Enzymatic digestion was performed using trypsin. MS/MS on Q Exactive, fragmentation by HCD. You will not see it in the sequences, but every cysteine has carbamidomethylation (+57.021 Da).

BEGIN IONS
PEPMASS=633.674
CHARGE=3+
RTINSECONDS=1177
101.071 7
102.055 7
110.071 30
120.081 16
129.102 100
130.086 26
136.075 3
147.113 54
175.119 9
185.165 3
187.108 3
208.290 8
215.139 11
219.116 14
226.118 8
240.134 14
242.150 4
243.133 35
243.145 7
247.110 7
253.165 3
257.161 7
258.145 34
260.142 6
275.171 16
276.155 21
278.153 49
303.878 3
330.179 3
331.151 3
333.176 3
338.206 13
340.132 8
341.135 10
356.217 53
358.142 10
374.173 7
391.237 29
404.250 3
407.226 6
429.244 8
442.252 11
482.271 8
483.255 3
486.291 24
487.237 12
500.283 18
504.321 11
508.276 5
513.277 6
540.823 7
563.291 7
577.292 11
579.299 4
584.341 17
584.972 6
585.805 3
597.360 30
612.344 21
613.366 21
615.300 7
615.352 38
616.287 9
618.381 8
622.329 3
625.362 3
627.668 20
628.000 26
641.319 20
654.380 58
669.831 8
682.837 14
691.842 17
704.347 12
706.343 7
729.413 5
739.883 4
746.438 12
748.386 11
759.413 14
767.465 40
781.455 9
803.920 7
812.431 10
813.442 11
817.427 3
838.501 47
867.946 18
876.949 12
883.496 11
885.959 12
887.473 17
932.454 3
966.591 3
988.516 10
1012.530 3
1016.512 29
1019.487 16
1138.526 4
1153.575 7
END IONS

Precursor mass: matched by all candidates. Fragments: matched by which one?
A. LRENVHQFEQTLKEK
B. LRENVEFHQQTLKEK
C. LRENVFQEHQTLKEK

C = LRENVFQEHQTLKEK.

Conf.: 0.99
Peak assignments:
m/z 101.07: imm Q
m/z 102.06: imm E
m/z 110.07: imm H
m/z 120.08: imm F
m/z 129.10: y1-H2O+
m/z 130.09: y1-NH3+
m/z 147.11: y1+
m/z 253.17: b2-NH3+
m/z 258.15: y2-H2O+
m/z 276.16: y2+
m/z 404.25: y3+
m/z 442.25: y7++
m/z 513.28: b4+
m/z 577.29: b9++
m/z 612.34: b5+
m/z 618.38: y5+
m/z 627.67: prec-H2O+++
m/z 628.00: prec-NH3+++
m/z 641.32: b10++
m/z 682.84: b11-H2O++
m/z 691.84: b11++
m/z 729.41: y6-NH3+
m/z 746.44: y6+
m/z 748.39: b12++
m/z 759.41: b6+
m/z 803.92: b13-NH3++
m/z 812.43: b13++
m/z 867.95: b14-H2O++
m/z 876.95: b14++
m/z 883.50: y7+
m/z 887.47: b7+
m/z 988.52: a8+
m/z 1012.53: y8+
m/z 1016.51: b8+
m/z 1153.58: b9+